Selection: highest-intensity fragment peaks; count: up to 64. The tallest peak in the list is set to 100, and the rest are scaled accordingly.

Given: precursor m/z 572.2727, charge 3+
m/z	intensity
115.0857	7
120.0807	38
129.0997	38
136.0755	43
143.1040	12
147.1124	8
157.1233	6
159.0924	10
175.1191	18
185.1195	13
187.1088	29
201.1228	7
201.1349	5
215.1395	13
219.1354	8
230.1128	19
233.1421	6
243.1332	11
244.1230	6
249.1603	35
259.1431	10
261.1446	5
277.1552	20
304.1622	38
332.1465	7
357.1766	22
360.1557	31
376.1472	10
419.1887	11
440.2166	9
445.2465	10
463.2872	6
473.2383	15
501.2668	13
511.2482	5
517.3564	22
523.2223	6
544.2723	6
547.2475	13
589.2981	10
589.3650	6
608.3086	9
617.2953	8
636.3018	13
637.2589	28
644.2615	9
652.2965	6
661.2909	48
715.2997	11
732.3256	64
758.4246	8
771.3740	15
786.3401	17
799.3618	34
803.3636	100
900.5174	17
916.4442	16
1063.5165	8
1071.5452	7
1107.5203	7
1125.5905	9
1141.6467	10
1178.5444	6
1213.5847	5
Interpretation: IYYPDFIAANQDER
Estimated confidence: very strong, 99%
Other possibilities: none found
Molecular formula: C78H111N19O25; Precursor mass error: -2.1 ppm; Cleavages seen: 12 of 13; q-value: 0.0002; Peptide ends: one end was not made by the enzyme; Stretches of unproven order: I1-Y2
What each peak is: y(1) (175.1191), y(2) (304.1622), y(3) (419.1887), y(4) (547.2475), y(5) (661.2909), y(6) (732.3256), y(7) (803.3636), y(8) (916.4442), y(9) (1063.5165), y(10) (1178.5444), b(2) (277.1552), b(3) (440.2166), b(5) (652.2965), b(6) (799.3618), y(5)-17 (644.2615), y(6)-17 (715.2997), y(7)-17 (786.3401), b(2)-18 (259.1431), a(2) (249.1603), a(6) (771.3740), internal PDF (360.1557), internal YPD (376.1472), internal PDFI (473.2383), internal YPDF (523.2223), imm(F) (120.0807), imm(Y) (136.0755)

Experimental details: The proteins underwent trypsin digestion.